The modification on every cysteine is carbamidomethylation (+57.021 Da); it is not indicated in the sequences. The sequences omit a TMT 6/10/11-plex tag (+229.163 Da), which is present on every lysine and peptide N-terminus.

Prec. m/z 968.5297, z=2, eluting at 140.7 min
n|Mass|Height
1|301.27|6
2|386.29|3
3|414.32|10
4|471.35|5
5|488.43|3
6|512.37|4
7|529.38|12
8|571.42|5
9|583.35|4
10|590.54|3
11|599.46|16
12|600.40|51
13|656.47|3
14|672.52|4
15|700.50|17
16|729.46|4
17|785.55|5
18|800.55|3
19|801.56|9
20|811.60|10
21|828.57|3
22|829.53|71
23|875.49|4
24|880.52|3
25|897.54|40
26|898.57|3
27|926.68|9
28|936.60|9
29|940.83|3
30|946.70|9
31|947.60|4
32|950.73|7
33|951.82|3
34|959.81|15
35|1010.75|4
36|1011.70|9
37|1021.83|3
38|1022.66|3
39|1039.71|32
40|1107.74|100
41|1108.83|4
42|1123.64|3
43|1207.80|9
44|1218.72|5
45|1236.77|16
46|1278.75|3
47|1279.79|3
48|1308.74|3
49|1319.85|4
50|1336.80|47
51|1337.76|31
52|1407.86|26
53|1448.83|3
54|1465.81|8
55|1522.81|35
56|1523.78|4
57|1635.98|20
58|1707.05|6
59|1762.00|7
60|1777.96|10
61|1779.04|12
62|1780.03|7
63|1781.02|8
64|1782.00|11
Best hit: ALGQTEPLPAEAPWAR
Assignment confidence: 99%
Modifications: only the fixed ones
Chemical formula: C85[13C]4H139N22[15N]O25
Theoretical neutral mass: 1935.0417 Da
Cleavages seen: 13 of 15
Organism: Homo sapiens
Precursor neutral mass: 1935.045 Da
Stretches of unproven order: P13-A15
Ion assignments:
y4 529.38
y5 600.40
y6 729.46
y7 800.55
y8 897.54
y9 1010.75
y10 1107.74
y11 1236.77
y12 1337.76
y13 1465.81
y14 1522.81
y15 1635.98
b1 301.27
b3 471.35
b4 599.46
b5 700.50
b6 829.53
b7 926.68
b8 1039.71
b10 1207.80
b11 1336.80
b12 1407.86
b15 1762.00
y4-NH3 512.37
y5-NH3 583.35
y8-NH3 880.52
y11-H2O 1218.72
y13-NH3 1448.83
b6-H2O 811.60
a2 386.29
a4 571.42
a5 672.52
a6 801.56
a8 1011.70
a11 1308.74
b2 or y3-H2O 414.32
p-H2O^2 959.81
y14 13C 1523.78

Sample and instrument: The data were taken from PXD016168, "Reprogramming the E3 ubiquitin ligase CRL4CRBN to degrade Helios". The sample derives from Homo sapiens. Experimental condition: run type: fraction series; strain: Jurkat; material: cells; health: T-cell acute lymphoblastic leukemia cell line; time: 4 hours; tmt channels: vehicle (DMSO) x3, ALV1 1 µM, ALV2 1 µM; fraction: 20. Digestion protease: trypsin. The instrument in this experiment was Orbitrap Fusion Lumos; ions were fragmented by CID. Expect fragment mass errors of up to 0.5 m/z.